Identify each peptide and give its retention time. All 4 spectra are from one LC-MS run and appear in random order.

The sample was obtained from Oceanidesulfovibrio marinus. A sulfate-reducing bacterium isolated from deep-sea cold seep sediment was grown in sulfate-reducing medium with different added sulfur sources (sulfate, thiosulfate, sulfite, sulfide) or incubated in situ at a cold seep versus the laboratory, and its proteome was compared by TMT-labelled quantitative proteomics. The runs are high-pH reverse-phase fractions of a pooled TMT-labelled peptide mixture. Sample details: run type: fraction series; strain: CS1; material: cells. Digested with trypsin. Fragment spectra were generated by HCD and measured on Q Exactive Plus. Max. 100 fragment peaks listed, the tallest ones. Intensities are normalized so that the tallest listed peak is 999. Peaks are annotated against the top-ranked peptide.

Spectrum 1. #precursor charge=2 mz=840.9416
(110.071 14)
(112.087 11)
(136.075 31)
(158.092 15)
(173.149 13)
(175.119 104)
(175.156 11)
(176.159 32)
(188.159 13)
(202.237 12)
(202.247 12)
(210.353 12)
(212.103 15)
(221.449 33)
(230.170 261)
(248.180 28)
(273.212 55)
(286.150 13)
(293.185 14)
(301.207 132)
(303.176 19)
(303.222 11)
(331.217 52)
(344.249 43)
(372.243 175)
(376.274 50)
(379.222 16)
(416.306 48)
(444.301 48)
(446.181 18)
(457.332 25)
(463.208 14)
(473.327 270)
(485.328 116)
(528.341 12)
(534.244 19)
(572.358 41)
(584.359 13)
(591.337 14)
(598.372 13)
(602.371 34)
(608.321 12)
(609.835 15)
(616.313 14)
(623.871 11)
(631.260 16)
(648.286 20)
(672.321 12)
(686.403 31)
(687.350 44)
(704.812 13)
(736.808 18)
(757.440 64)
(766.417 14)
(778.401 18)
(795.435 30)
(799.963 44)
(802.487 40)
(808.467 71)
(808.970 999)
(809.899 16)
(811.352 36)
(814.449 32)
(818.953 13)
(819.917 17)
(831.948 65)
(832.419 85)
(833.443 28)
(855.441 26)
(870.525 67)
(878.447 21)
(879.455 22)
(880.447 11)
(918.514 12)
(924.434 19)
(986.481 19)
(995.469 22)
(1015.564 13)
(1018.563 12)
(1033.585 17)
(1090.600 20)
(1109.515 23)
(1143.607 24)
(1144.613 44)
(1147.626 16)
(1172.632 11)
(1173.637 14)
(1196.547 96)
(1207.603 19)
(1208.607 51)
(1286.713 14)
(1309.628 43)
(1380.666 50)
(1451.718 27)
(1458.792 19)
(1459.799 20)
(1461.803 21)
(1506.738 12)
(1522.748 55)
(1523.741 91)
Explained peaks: y1 (175.119), y3 (303.176), y4 (463.208), y5 (534.244), y6 (648.286), y7 (811.352), y8 (924.434), y9 (995.469), y10 (1109.515), y11 (1196.547), y12 (1309.628), y13 (1380.666), b1 (301.207), b2 (372.243), b3 (485.328), b4 (572.358), b5 (686.403), b6 (757.440), b7 (870.525), b8 (1033.585), b9 (1147.626), b13 (1506.738), y1-NH3 (158.092), y3-NH3 (286.150), y4-NH3 (446.181), y6-NH3 (631.260), b8-H2O (1015.564), a1 (273.212), a2 (344.249), a3 (457.332), precursor-NH3 2+ (832.419), Imm-R-NH3 (112.087), Imm-Y (136.075), cleaved tag (230.170)
Suggested sequence: [TMT6plex]-AAISNAIYNAC[Carbamidomethyl]GAR
Probability correct: 99%
Retention time: 30.1 min

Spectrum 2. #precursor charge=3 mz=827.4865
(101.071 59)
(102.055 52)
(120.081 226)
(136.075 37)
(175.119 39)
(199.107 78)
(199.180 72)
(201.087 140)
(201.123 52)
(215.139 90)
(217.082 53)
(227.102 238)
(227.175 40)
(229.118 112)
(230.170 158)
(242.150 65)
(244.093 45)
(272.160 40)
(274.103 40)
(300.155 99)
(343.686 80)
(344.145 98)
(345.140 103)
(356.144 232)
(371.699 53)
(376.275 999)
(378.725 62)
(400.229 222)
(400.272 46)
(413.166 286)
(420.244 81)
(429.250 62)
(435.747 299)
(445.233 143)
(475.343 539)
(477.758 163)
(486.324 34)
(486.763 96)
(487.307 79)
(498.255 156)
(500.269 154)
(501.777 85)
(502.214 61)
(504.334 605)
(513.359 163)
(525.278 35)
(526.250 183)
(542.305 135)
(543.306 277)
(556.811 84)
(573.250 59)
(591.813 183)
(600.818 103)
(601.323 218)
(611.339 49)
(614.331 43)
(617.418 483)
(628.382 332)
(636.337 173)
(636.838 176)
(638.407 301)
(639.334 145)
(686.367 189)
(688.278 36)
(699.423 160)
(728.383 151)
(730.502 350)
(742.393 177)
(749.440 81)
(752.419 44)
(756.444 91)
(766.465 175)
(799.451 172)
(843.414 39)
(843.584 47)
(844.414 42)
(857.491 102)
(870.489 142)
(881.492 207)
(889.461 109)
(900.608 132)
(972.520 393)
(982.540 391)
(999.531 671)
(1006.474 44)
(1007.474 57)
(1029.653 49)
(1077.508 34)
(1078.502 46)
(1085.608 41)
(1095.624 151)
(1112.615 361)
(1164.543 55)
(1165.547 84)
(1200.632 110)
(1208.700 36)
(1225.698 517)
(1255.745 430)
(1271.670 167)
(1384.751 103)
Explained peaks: y1 (376.275), y2 (504.334), y3 (617.418), y4 (730.502), y5 (843.584), y6 (900.608), y7 (1029.653), y9 (1255.745), y9 2+ (628.382), b4 (686.367), b5 (799.451), b6 (870.489), b7 (999.531), b8 (1112.615), b9 (1225.698), y2-H2O (486.324), y2-NH3 (487.307), internal-DLA (300.155), internal-PEE (356.144), internal-PEEG (413.166), internal-PEEGI (526.250), internal-PEEGIL (639.334), Imm-Q (101.071), Imm-E (102.055), cleaved tag (230.170)
Suggested sequence: [TMT6plex]-VNQDLAEIIPEEGILIQK[TMT6plex]
Probability correct: 99%
Retention time: 56.7 min

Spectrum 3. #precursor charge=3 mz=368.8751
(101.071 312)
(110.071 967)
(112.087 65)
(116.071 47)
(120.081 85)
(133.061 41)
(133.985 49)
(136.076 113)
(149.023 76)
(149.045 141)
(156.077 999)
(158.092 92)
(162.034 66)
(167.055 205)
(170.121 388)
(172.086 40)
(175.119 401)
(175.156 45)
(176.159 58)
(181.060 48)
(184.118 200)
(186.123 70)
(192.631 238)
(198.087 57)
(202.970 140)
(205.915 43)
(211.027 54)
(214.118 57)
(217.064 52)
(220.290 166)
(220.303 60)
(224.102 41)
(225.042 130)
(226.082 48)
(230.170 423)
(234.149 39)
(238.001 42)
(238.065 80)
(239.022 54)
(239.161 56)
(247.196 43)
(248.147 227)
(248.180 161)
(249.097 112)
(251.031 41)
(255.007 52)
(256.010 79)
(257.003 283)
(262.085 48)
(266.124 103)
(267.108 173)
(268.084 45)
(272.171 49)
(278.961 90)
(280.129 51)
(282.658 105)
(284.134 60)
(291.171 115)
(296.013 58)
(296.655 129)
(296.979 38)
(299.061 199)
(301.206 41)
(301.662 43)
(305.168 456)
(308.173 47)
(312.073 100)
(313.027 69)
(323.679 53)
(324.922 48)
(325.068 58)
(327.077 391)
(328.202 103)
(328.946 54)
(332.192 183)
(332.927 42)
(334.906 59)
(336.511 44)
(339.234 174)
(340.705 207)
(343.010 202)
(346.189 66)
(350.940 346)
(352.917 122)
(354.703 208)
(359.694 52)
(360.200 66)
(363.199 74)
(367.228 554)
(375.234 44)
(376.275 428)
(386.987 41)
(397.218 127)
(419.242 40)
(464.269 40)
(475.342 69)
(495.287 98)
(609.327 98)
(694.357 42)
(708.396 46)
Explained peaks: y1 (156.077), y2 (284.134), y3 (397.218), b1 (367.228), b1 2+ (184.118), b2 (495.287), b2 2+ (248.147), b3 (609.327), b3 2+ (305.168), b4 (708.396), b4 2+ (354.703), y2-H2O (266.124), y2-NH3 (267.108), b3-NH3 2+ (296.655), b4-NH3 2+ (346.189), a1 (339.234), precursor-NH3 3+ (363.199), Imm-Q (101.071), Imm-H (110.071), cleaved tag (230.170)
Suggested sequence: [TMT6plex]-HQNVLQH
Probability correct: 95%
Retention time: 7.6 min

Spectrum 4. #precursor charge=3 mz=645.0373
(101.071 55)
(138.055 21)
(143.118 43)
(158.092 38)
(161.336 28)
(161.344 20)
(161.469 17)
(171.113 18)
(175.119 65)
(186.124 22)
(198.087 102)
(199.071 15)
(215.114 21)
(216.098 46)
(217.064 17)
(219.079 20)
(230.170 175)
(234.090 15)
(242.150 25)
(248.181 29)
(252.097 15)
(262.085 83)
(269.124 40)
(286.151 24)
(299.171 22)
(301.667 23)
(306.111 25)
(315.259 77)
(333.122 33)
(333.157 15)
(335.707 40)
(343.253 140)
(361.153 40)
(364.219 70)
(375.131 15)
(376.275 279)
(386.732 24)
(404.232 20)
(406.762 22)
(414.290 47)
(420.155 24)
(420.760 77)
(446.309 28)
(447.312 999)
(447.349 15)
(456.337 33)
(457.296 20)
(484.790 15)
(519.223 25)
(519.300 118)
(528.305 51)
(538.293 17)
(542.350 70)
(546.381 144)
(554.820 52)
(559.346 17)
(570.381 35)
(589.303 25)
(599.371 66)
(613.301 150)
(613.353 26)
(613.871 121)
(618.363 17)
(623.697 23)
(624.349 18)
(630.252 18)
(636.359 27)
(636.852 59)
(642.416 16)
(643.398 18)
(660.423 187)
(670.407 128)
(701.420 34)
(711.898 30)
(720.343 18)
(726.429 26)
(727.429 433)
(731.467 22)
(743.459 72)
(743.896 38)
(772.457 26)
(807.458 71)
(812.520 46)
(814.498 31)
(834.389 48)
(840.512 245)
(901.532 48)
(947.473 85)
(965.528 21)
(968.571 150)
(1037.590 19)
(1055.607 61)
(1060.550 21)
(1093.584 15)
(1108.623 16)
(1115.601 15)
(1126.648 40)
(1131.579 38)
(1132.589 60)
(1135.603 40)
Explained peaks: y1 (376.275), y2 (447.312), y3 (546.381), y4 (660.423), y5 (807.458), y5 2+ (404.232), y7 (965.528), y8 (1093.584), b1 (343.253), b2 (414.290), b3 (542.350), b4 (599.371), b5 (670.407), b6 (727.429), b7 (840.512), b8 (968.571), b9 (1055.607), b10 (1126.648), y4-H2O (642.416), y4-NH3 (643.398), y5-CH4SO (743.459), y6-CH4SO (814.498), y7-CH4SO (901.532), y8-H2O 2+ (538.293), b9-H2O (1037.590), b10-H2O (1108.623), a1 (315.259), a7 (812.520), internal-GI-CO (143.118), internal-GI (171.113), internal-QS-H2O (198.087), internal-QS (216.098), internal-AM[Oxidation] (219.079), internal-M[Oxidation]N-CO (234.090), internal-IQ (242.150), internal-M[Oxidation]N (262.085), internal-GIQ (299.171), internal-SAM[Oxidation] (306.111), internal-AM[Oxidation]N (333.122), internal-M[Oxidation]NV (361.153), internal-SAM[Oxidation]N (420.155), Imm-Q (101.071), cleaved tag (230.170)
Suggested sequence: [TMT6plex]-LAQGAGIQSAM[Oxidation]NVAK[TMT6plex]
Probability correct: 99%
Retention time: 29.5 min